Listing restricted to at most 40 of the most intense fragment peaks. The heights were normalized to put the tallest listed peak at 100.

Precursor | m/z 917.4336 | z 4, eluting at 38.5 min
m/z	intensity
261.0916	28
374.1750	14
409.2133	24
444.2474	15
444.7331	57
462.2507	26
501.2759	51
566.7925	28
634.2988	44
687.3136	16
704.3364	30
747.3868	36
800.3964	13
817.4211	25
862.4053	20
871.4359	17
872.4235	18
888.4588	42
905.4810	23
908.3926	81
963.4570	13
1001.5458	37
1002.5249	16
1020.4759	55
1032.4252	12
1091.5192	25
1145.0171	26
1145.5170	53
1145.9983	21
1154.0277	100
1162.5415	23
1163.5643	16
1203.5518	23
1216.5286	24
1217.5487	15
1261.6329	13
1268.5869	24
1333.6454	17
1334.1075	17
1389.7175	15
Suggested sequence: QYNQAVIALMEVPESETHMYGIAAGTDLGDGVMR 0.90
PTMs: none
Theoretical neutral mass: 3665.7164 Da
Bonds covered: 14 of 33
Protein: UTP--glucose-1-phosphate uridylyltransferase (galU, Q1DCE1)
Protein's organism: Myxococcus xanthus
What each peak is:
261.0916	28	ME internal
374.1750	14	LME internal
409.2133	24	?
444.2474	15	?
444.7331	57	?
462.2507	26	y4
501.2759	51	?
566.7925	28	?
634.2988	44	y6
687.3136	16	b6-NH3
704.3364	30	b6
747.3868	36	y7
800.3964	13	b7-NH3
817.4211	25	b7
862.4053	20	y8
871.4359	17	b8-NH3
872.4235	18	?
888.4588	42	b8
905.4810	23	?
908.3926	81	?
963.4570	13	y9
1001.5458	37	b9
1002.5249	16	?
1020.4759	55	y10
1032.4252	12	?
1091.5192	25	y11
1145.0171	26	y22-H2O 2+
1145.5170	53	y12-NH3
1145.9983	21	?
1154.0277	100	y22 2+
1162.5415	23	y12
1163.5643	16	?
1203.5518	23	y23 2+
1216.5286	24	?
1217.5487	15	?
1261.6329	13	b11
1268.5869	24	?
1333.6454	17	?
1334.1075	17	?
1389.7175	15	?

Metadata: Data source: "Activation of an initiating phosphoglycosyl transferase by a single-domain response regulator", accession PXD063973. Source species: Myxococcus xanthus DK 1622. The sample: strain: DK1622 background; material: cells. Peptides were produced with trypsin as the protease. Which instrument and fragmentation? Orbitrap Exploris 480 and HCD.